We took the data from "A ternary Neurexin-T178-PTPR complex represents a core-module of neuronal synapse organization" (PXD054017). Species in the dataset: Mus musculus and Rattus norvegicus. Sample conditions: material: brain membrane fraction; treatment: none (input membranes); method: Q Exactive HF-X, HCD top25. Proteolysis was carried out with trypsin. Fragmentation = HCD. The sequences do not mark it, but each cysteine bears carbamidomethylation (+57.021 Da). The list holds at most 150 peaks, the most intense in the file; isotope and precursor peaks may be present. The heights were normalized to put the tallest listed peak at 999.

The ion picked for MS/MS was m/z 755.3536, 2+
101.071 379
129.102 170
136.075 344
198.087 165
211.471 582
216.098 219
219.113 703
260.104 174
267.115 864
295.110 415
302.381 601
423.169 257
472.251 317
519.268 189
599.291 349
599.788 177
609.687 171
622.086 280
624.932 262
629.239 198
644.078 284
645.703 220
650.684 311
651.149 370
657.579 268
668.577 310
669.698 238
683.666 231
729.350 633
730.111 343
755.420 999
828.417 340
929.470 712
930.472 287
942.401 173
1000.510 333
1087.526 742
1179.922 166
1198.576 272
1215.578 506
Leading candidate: YMQSATVEQSHTK
P(correct): 99%
Could also be: none found
Modifications: none
Formula: C63H100N18O23S
Calculated mass: 1508.6929 Da
Intensity explained: 53%
Bonds covered: 7 of 12
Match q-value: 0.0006
Peak labels: 472.25 y4, 729.35 y6, 828.42 y7, 929.47 y8, 1000.51 y9, 1087.53 y10, 1215.58 y11, 295.11 b2, 423.17 b3, 129.10 y1-H2O, 1198.58 y11-NH3, 599.29 y11-H2O++, 267.12 a2, 198.09 int(QS-H2O), 216.10 int(QS), 260.10 int(MQ), 101.07 Q immonium, 136.08 Y immonium, 599.79 y11-H2O++ isotope, 930.47 y8 isotope